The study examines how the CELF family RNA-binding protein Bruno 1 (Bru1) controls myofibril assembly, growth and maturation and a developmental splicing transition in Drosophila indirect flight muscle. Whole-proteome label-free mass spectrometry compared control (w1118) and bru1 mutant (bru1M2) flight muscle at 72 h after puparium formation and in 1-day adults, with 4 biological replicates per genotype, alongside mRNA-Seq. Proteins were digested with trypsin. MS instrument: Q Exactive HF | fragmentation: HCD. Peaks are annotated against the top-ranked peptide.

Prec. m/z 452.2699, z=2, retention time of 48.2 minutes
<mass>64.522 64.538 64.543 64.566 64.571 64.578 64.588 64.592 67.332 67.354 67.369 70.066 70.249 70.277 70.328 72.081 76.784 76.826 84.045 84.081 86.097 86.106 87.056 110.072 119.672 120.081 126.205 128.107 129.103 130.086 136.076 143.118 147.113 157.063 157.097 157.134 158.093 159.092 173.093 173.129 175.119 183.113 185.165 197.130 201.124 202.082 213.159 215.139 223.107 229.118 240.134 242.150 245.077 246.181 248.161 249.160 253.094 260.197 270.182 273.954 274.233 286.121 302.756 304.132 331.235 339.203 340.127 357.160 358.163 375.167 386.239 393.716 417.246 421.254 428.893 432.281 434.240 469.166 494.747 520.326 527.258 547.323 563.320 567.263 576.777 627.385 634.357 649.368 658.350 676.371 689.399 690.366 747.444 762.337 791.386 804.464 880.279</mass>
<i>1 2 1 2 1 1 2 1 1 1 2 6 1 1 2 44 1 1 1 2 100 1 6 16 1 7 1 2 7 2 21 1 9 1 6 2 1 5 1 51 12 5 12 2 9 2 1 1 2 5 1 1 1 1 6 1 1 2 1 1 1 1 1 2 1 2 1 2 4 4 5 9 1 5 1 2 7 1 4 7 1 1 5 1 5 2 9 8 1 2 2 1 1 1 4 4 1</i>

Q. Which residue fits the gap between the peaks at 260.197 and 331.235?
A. The interval measures 71.038 and matches alanine (A), residue mass 71.037.

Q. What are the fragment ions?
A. y1 = 147.113 | y2 = 260.197 | y3 = 331.235 | y4 = 432.281 | y5 = 563.320 | y6 = 634.357 | y7 = 747.444 | y8 = 804.464 | b2 = 157.097 | b3 = 270.182 | y1-NH3 = 130.086 | a2 = 129.103 | GIA internal = 242.150 | AMT-H2O internal = 286.121 | AMT internal = 304.132 | AMTA internal = 375.167 | imm V = 72.081 | imm K-NH3 = 84.081 | imm L/I = 86.097

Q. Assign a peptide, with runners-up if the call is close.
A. VGIAMTAIK
Confidence in the match: confident
Probably co-isolated: LDEIWTK/2 at m/z 452.74, with b2 = 229.118 | y2 = 248.161 | b3 = 358.163 | y3 = 434.240 | y4 = 547.323 | y5 = 676.371